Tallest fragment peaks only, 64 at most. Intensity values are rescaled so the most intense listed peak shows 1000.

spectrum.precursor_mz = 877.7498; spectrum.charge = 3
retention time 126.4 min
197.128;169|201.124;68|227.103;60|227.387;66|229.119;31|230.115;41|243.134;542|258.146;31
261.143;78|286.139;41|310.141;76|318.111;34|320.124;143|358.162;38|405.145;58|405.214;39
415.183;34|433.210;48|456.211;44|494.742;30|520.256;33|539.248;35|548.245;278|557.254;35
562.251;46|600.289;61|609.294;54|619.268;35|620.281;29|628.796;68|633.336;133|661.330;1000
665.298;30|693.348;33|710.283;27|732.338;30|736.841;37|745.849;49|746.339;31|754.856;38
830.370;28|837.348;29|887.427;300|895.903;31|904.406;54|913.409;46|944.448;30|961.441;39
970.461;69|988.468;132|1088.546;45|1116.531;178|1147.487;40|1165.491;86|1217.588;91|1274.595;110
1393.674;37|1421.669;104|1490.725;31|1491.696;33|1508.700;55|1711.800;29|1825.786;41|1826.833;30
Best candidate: RDFELPETQTGFSMADLFGDIEL
How sure: secure, 99%
Close rivals: none in contention
Formula: C117H175N27O40S; Calculated monoisotopic mass: 2630.2210 Da; Mass error: +2.5 ppm; Explained intensity: 80%; Cleavages seen: 12 of 22; Species: Streptococcus pneumoniae; Observed mass: 2630.228 Da; Order not shown by the fragments: R1-E4, P6-E7, M14-D16, F18-I21, E22-L23
Peak identities:
201.124 → internal-DL-CO
227.103 → internal-PE
229.119 → internal-DL
230.115 → internal-TQ
243.134 → y2-H2O+
261.143 → y2+
286.139 → internal-GDI
318.111 → internal-MAD
320.124 → internal-FGD
358.162 → internal-DIE
405.145 → internal-SMAD
415.183 → internal-GDIE
433.210 → internal-DLFG
456.211 → internal-PETQ
494.742 → b8++
548.245 → b4+
557.254 → internal-PETQT
600.289 → b10-H2O++
609.294 → b10++
628.796 → b11-H2O++
633.336 → a5+
661.330 → b5+
693.348 → y6+
745.849 → b13-H2O++
746.339 → b13-NH3++
754.856 → b13++
887.427 → b7+
904.406 → b16-H2O++
913.409 → b16++
961.441 → b17-NH3++
970.461 → b8-H2O+
988.468 → b8+
1116.531 → b9+
1217.588 → b10+
1274.595 → b11+
1393.674 → a12+
1421.669 → b12+
1491.696 → b13-NH3+
1508.700 → b13+
1825.786 → b16+

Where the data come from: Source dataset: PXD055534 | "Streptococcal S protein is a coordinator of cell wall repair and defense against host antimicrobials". Organism: Streptococcus pneumoniae D39. Sample conditions: strain: D39; material: cell lysate; medium: C+Y medium; time: exponential phase (OD600 0.2); extract: GFP-Trap pull-down. enzyme=trypsin. Measured on Orbitrap Exploris 480.